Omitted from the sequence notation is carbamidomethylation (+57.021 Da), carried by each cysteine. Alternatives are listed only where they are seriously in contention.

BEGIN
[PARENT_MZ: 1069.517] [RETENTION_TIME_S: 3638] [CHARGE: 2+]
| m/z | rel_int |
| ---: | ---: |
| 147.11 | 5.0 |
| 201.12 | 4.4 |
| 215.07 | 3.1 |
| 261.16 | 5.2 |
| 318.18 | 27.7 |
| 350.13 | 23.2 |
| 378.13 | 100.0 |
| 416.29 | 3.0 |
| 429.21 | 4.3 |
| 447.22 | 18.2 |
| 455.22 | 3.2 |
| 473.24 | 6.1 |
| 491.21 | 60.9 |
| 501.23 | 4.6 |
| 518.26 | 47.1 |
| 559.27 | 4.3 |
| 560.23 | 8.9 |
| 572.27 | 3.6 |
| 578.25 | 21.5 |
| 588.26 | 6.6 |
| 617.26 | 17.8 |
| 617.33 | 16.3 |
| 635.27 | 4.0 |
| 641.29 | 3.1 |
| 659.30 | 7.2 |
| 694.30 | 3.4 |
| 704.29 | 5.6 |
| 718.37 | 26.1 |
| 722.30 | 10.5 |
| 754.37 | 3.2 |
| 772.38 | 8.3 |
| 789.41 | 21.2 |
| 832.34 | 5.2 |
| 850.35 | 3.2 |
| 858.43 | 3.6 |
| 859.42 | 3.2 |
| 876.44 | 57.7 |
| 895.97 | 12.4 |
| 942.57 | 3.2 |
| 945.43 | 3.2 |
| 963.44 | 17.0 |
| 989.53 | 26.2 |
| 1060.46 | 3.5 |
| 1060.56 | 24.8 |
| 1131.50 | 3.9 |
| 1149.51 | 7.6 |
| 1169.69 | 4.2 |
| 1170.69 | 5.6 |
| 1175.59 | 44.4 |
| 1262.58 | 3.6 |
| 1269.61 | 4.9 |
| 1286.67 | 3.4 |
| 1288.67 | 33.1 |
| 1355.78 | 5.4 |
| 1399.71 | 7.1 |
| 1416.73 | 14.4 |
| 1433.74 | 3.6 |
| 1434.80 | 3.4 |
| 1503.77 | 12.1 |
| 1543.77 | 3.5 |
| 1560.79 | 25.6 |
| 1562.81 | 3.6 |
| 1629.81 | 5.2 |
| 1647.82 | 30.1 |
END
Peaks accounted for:
* 147.11 = y1 +K
* 261.16 = y2 +N
* 318.18 = y3 +G
* 447.22 = y4 +E
* 518.26 = y5 +A
* 617.33 = y6 +V
* 718.37 = y7 +T
* 789.41 = y8 +A
* 876.44 = y9 +S
* 989.53 = y10 +L
* 1060.56 = y11 +A
* 1175.59 = y12 +D
* 1288.67 = y13 +L
* 1416.73 = y14 +Q
* 1503.77 = y15 +S
* 1560.79 = y16 +G
* 1647.82 = y17 +S
* 215.07 = b2 +[+27.9949]-GE
* 378.13 = b3 +Y
* 491.21 = b4 +L
* 578.25 = b5 +S
* 635.27 = b6 +G
* 722.30 = b7 +S
* 850.35 = b8 +Q
* 963.44 = b9 +L
* 1149.51 = b11 +DA
* 1262.58 = b12 +L
* 429.21 = y4-H2O
* 501.23 = y5-NH3
* 772.38 = y8-NH3
* 858.43 = y9-H2O
* 859.42 = y9-NH3
* 1399.71 = y14-NH3
* 1629.81 = y17-H2O
* 560.23 = b5-H2O
* 617.26 = b6-H2O
* 704.29 = b7-H2O
* 832.34 = b8-H2O
* 945.43 = b9-H2O
* 1060.46 = b10-H2O
* 1131.50 = b11-H2O
* 350.13 = a3
* 694.30 = a7
* 201.12 = int LS
Leading candidate: [+27.9949]-GEYLSGSQLDALSATVAEGNK, probability 80%; anything else, probability 20%

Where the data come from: The sample comes from Synechocystis sp. PCC 6803 substr. GT-I. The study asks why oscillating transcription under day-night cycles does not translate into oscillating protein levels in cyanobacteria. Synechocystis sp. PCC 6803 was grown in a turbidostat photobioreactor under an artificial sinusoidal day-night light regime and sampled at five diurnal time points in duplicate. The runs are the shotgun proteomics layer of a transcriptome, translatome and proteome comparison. Cleaved with trypsin. Fragmentation by HCD; spectra measured on Q Exactive HF.